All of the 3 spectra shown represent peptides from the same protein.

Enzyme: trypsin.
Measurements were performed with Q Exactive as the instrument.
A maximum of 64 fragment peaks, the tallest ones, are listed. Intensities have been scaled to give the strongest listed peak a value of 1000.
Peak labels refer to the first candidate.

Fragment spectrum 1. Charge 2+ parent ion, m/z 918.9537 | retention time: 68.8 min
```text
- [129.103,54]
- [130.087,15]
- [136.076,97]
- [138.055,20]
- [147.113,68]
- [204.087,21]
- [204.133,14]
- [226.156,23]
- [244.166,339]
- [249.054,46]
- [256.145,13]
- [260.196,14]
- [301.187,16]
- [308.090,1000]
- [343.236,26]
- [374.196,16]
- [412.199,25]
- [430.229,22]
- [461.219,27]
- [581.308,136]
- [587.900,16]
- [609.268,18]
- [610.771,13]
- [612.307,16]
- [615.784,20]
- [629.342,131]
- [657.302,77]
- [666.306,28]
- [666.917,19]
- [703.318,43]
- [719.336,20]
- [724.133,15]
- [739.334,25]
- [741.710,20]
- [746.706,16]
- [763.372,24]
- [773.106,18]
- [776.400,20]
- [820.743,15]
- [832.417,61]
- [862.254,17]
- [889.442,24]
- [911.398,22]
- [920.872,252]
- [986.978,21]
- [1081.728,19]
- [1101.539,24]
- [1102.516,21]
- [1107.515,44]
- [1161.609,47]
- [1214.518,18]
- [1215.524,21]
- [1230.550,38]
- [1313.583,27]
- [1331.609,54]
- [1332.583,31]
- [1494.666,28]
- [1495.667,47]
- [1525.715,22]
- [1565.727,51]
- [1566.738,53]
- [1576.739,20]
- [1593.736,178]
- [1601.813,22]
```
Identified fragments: 147.113 [y1 +K], 244.166 [y2 +P], 343.236 [y3 +V], 719.336 [b6], 832.417 [b7 +L], 889.442 [b8 +G], 1230.550 [b11 +PDE], 615.784 [b11 2+], 1331.609 [b12 +T], 666.306 [b12 2+], 1494.666 [b13 +Y], 1593.736 [b14 +V], 129.103 [y1-H2O], 130.087 [y1-NH3], 226.156 [y2-H2O], 1101.539 [y10-NH3], 1565.727 [y14-H2O], 1566.738 [y14-NH3], 1313.583 [b12-H2O], 657.302 [b12-H2O 2+], 739.334 [b13-NH3 2+], 136.076 [imm(Y)], 1495.667 [b13 iso1]
Peptide matches: {"RPC(cam)FSALGPDETYVPK": 0.99}

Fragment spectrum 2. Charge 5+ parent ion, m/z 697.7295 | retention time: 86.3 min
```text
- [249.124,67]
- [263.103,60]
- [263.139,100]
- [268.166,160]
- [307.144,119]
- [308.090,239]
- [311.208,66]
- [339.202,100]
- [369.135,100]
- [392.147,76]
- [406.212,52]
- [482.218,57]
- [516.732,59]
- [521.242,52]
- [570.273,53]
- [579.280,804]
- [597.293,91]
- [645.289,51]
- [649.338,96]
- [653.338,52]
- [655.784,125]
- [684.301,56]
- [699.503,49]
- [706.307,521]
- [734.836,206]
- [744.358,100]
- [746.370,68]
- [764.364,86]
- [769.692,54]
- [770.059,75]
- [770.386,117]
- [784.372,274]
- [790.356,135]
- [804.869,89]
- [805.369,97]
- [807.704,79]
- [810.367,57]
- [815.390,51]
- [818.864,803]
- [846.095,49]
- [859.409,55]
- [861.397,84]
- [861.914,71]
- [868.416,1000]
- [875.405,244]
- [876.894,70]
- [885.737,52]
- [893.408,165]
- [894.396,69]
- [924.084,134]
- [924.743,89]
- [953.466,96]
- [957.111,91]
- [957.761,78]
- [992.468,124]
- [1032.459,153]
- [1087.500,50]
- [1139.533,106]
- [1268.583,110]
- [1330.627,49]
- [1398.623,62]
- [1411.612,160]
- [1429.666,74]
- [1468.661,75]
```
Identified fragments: 307.144 [y2 +C(cam)K], 406.212 [y3 +V], 521.242 [y4 +D], 649.338 [y5 +K], 764.364 [y6 +D], 893.408 [y7 +E], 992.468 [y8 +V], 1139.533 [y9 +F], 570.273 [y9 2+], 1268.583 [y10 +E], 1468.661 [y12 +AE], 734.836 [y12 2+], 784.372 [y13 2+ +V], 868.416 [y15 2+ +PA], 579.280 [y15 3+], 953.466 [y17 2+ +GL], 369.135 [b3 +AHC(cam)], 482.218 [b4 +I], 645.289 [b5 +Y], 815.390 [b7 +GL], 655.784 [b11 2+], 1411.612 [b12 +T], 706.307 [b12 2+], 790.356 [b14 2+ +PA], 818.864 [b15 2+ +G], 875.405 [b16 2+ +L], 859.409 [y15-H2O 2+], 684.301 [b6-H2O], 268.166 [internal-GLP], 339.202 [internal-PAGL], 597.293 [internal-PAVAEE]
Peptide matches: {"AHC(cam)IYGLHNDETPAGLPAVAEEFVEDKDVC(cam)K": 0.99}

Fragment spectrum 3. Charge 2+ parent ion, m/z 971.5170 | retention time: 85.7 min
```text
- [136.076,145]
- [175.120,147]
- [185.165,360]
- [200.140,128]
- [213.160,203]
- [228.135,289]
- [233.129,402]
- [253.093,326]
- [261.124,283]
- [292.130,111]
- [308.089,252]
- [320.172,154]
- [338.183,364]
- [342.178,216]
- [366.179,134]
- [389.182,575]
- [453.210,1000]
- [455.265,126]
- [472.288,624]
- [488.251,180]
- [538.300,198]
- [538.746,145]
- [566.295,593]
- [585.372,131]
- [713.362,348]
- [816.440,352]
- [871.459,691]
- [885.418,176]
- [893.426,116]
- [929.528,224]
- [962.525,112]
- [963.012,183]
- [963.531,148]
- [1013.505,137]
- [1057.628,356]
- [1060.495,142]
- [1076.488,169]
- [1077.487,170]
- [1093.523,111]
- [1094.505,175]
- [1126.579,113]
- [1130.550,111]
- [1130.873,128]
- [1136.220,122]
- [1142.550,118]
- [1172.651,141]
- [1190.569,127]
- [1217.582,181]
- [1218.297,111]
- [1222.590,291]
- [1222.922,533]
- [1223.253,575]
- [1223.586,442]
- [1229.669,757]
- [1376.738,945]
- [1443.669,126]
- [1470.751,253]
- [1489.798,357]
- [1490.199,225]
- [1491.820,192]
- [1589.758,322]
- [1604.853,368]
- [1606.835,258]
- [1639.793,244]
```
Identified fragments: 175.120 [y1 +R], 472.288 [y4 +PSL], 585.372 [y5 +L], 816.440 [y7 +C(cam)A], 929.528 [y8 +I], 1057.628 [y9 +K], 1172.651 [y10 +D], 1229.669 [y11 +G], 1376.738 [y12 +F], 1604.853 [y14 +DI], 871.459 [y15 2+ +H], 338.183 [b3 +SLH], 453.210 [b4 +D], 566.295 [b5 +I], 713.362 [b6 +F], 885.418 [b8 +GD], 1013.505 [b9 +K], 1126.579 [b10 +I], 1470.751 [b13 +C(cam)AL], 455.265 [y4-NH3], 320.172 [b3-H2O], 538.300 [a5], 963.012 [precursor-NH3 2+], 253.093 [internal-HD], 366.179 [internal-LHD]
Peptide matches: {"SLHDIFGDKIC(cam)ALPSLR": 0.99}

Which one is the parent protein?
Albumin (ALB, P49065, Oryctolagus cuniculus).

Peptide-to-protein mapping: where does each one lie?
SLHDIFGDKICALPSLR (89-105), AHCIYGLHNDETPAGLPAVAEEFVEDKDVCK (311-341), RPCFSALGPDETYVPK (509-524).

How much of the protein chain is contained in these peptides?
Out of 608 residues, 64; that is 11%.